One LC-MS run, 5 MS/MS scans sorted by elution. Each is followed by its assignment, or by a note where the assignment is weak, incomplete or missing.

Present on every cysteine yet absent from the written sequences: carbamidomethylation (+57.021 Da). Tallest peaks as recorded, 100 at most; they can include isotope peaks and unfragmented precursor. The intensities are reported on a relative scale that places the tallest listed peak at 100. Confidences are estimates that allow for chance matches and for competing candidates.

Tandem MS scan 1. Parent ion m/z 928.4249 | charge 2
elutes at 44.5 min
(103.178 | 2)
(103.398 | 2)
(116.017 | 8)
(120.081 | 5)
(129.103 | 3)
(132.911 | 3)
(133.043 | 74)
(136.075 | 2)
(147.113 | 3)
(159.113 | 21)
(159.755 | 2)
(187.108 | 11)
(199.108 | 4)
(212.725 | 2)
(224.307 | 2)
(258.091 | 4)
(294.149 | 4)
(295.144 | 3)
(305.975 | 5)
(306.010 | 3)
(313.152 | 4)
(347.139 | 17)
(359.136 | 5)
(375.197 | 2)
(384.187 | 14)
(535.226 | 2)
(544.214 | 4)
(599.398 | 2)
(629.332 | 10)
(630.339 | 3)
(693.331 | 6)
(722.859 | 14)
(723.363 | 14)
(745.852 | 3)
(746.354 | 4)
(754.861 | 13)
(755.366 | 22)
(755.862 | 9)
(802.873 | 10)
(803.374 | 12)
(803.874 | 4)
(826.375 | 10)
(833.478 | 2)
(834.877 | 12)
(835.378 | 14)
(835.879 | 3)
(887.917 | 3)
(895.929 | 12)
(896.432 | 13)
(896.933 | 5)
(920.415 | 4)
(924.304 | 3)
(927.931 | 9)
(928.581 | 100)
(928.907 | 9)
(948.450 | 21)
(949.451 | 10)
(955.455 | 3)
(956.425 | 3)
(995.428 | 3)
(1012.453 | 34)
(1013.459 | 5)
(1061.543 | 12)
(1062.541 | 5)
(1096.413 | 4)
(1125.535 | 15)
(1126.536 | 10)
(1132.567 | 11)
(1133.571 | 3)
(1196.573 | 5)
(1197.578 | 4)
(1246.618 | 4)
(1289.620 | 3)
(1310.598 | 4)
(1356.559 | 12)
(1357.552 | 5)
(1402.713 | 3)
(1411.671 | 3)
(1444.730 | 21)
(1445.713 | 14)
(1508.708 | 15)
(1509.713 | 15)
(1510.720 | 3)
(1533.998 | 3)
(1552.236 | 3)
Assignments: F immonium 120.081; y1-H2O 129.103; C(cam) immonium 133.043; y1 147.113; a2 159.113; b2 187.108; y2 294.149; internal PTN 313.152; b3 347.139; internal CPT 359.136; internal PTNA 384.187; y5-CH4SO 629.332; y5-CH4SO M+1 630.339; y5 693.331; y13-CH4SO++ 722.859; y13-CH4SO++ M+1 723.363; y13-H2O++ 745.852; y13-NH3++ 746.354; y13++ 754.861; y13++ M+1 755.366; y13++ M+2 755.862; y14-CH4SO++ 802.873; y14-CH4SO++ M+1 803.374; y14-CH4SO++ M+2 803.874; b8-NH3 826.375; y14++ 834.877; y14++ M+1 835.378; y14++ M+2 835.879; prec-CH4SO++ 895.929; prec-CH4SO++ M+1 896.432; prec-CH4SO++ M+2 896.933; prec++ 927.931; y8-CH4SO 948.450; y8-CH4SO M+1 949.451; y8-NH3 995.428; y8 1012.453; y8 M+1 1013.459; y9-CH4SO 1061.543; y9-CH4SO M+1 1062.541; y9 1125.535; y9 M+1 1126.536; y10-CH4SO 1132.567; y10-CH4SO M+1 1133.571; y10 1196.573; y10 M+1 1197.578; y11-CH4SO 1246.618; y12 1411.671; y13 1508.708; y13 M+1 1509.713; y13 M+2 1510.720
Leading candidate: SVCPTNALGFDRENM[Oxidation]K picked at isotope +1
Match probability: 0.99
Competing matches: nothing close
Matched intensity: 68%

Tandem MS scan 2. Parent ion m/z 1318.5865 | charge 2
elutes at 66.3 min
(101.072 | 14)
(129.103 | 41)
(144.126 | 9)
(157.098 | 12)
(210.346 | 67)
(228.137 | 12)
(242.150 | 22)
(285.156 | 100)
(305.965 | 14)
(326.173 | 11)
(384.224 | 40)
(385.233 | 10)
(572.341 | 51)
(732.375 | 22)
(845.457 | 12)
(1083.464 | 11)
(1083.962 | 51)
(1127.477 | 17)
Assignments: Q immonium 101.072; a1 129.103; b1 157.098; internal QV 228.137; b2 285.156; internal PLD 326.173; b3 384.224; y5 572.341; y6 732.375; y7 845.457; y19++ 1083.464
Leading candidate: [Carbamyl]-IQVSPLDCTGCGNCADICPAKEK
Match probability: 0.40
Competing matches: nothing close

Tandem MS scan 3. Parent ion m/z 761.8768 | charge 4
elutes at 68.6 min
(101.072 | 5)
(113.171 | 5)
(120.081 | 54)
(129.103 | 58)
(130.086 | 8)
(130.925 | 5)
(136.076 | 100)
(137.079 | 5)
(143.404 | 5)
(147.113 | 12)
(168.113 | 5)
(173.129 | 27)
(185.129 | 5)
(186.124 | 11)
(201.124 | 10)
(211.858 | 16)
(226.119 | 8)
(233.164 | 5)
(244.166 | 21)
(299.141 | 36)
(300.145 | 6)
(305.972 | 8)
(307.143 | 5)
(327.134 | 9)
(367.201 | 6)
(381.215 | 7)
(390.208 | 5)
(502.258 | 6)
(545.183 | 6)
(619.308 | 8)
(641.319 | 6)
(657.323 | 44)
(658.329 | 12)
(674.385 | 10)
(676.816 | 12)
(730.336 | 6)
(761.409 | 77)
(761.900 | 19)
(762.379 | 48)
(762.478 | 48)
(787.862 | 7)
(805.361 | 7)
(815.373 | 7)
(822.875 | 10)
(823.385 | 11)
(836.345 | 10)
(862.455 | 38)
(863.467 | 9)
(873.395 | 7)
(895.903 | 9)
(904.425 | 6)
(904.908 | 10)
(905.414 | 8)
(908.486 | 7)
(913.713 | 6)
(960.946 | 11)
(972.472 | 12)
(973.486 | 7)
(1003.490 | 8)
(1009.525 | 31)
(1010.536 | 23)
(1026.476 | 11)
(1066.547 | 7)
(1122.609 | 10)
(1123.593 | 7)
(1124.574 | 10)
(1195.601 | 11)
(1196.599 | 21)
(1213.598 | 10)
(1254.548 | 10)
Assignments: F immonium 120.081; y1-H2O 129.103; y1-NH3 130.086; Y immonium 136.076; Y immonium M+1 137.079; y1 147.113; a2 173.129; internal GK 186.124; b2 201.124; y2 244.166; y8++ 381.215; y7 674.385; b12++ 730.336; b13++ 787.862; b14++ 823.385; y9 862.455; b7 873.395; b15-H2O++ 895.903; b15++ 904.908; b15++ M+1 905.414; b8 972.472; y10 1009.525; y10 M+1 1010.536; y11 1122.609
Leading candidate: SLDKENWVKDDEN[Deamidated]AYILFTSGSTGKPK picked at isotope +1
Match probability: 0.50
Competing matches: SLDKENWVKDDENAYILFTSGSTGKPK picked at isotope +2 [0.40]
Either deamidation, or the instrument picked a heavier isotope.

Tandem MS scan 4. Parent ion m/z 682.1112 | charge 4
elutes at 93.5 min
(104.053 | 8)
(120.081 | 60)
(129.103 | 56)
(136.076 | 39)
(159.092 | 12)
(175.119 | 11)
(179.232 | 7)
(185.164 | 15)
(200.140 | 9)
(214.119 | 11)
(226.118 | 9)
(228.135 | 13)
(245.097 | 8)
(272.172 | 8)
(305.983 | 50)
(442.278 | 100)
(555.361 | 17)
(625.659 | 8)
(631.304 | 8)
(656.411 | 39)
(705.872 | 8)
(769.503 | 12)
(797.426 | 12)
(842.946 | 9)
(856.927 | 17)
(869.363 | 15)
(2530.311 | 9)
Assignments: M immonium 104.053; Y immonium 136.076; y1 175.119; b2 214.119; internal PM[Oxidation] 245.097; y4 442.278; y5 555.361; y6 656.411; y7 769.503; b15++ 856.927
Leading candidate: VNKPSIYN[Deamidated]LQSGHCIPM[Oxidation]ITIPLGR
Match probability: 0.60
Competing matches: VNKPSIYNLQ[Deamidated]SGHCIPM[Oxidation]ITIPLGR [0.15]; VN[Deamidated]KPSIYNLQSGHCIPM[Oxidation]ITIPLGR [0.10]

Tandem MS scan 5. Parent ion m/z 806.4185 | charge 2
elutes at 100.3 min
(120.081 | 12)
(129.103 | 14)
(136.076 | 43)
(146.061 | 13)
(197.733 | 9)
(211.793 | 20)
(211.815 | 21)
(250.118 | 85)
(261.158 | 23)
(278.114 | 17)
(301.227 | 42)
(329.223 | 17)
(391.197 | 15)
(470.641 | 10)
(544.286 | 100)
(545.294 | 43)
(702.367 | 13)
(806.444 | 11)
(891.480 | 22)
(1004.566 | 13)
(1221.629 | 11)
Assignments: F immonium 120.081; y1-H2O 129.103; Y immonium 136.076; a2 250.118; y2 261.158; b2 278.114; b3 391.197; y4 544.286; y4 M+1 545.294; y7 891.480; y8 1004.566
Leading candidate: NYLDTIFSLPWNK picked at isotope +1
Match probability: 0.99
Competing matches: nothing close
Matched intensity: 70%

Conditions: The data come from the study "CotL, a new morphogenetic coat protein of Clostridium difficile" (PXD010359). The sample is from Clostridioides difficile 630. The sample: strain: 630; material: spores; extract: total spore proteins, urea 8 M. Digested with trypsin. Spectra were acquired by HCD fragmentation; the instrument was Q Exactive HF.